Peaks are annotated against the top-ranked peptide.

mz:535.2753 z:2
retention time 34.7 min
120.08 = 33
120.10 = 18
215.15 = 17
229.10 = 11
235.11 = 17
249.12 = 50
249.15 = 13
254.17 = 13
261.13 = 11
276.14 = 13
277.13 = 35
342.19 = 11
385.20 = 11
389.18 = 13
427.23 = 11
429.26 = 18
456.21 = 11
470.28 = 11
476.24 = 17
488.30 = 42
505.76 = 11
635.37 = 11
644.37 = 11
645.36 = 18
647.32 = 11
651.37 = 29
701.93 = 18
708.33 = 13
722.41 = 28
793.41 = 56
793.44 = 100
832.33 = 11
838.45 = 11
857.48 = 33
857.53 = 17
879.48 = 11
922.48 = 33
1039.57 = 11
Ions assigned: 488.30 y4, 651.37 y5, 722.41 y6, 793.44 y7, 922.48 y8, 277.13 b2, 470.28 y4-18, 249.12 a2, 342.19 internal-PMI, 120.08 imm F
Likeliest peptide: FEAAYPMIK (0.99)
Molecular formula: C51H76N10O13S; Monoisotopic mass: 1068.5314 Da; Matched intensity: 46%; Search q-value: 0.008; Source protein: Transmembrane protein 214-B (Zm00014a_002599, A0A3L6FJC1); Measured neutral mass: 1068.536 Da

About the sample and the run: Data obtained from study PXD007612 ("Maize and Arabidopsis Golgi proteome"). The study covers Arabidopsis thaliana and Zea mays. enzyme=trypsin. Spectrometer: TripleTOF 5600.